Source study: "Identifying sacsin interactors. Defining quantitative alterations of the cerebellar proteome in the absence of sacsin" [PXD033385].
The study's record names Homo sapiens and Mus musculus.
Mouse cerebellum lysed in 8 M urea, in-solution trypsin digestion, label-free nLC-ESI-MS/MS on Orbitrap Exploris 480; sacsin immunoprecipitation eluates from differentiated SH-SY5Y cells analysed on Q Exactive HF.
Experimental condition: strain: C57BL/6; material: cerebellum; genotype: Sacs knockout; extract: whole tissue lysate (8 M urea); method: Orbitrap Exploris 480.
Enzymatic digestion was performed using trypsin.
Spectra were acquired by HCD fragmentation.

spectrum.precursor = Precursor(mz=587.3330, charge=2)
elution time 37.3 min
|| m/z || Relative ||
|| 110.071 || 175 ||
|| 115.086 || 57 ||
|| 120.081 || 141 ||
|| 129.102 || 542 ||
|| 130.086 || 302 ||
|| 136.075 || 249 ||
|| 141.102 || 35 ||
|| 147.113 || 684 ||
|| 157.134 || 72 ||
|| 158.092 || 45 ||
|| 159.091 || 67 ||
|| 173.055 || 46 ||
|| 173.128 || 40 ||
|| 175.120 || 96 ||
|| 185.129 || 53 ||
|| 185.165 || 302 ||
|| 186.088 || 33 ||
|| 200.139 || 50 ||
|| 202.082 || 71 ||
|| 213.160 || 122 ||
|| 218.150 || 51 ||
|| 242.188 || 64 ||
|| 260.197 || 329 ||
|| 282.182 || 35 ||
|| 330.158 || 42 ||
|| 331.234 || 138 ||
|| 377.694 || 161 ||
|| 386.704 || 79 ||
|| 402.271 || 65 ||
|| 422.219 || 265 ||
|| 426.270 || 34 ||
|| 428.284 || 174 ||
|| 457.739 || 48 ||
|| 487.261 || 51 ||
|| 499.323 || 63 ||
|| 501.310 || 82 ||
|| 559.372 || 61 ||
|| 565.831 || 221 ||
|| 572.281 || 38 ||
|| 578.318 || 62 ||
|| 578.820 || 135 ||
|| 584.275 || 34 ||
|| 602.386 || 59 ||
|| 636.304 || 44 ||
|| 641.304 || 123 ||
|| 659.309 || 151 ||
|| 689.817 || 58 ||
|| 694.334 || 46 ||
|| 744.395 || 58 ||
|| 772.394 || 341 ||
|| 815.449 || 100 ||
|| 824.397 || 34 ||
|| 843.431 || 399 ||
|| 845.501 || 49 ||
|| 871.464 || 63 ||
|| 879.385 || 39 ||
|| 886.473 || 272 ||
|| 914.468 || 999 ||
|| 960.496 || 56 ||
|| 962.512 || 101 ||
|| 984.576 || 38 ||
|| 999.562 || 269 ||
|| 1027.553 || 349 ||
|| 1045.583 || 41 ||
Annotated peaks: 147.113 y1 +K | 260.197 y2 +L | 331.234 y3 +A | 402.271 y4 +A | 602.386 y6 +SL | 845.501 y9 +SGV | 501.310 y10++ +R | 173.055 b1 +[Carbamyl]-E | 572.281 b5 | 659.309 b6 +S | 330.158 b6++ | 772.394 b7 +L | 386.704 b7++ | 843.431 b8 +A | 422.219 b8++ | 914.468 b9 +A | 457.739 b9++ | 1027.553 b10 +L | 129.102 y1-H2O | 130.086 y1-NH3 | 242.188 y2-H2O | 984.576 y10-NH3 | 641.304 b6-H2O | 377.694 b7-H2O++ | 744.395 a7 | 886.473 a9 | 999.562 a10 | 578.820 prec-NH3++ | 157.134 internal LA-CO | 185.129 internal LA
Proposed sequence: [Carbamyl]-ERSGVSLAALK
Assignment confidence: 80%
Next best: none found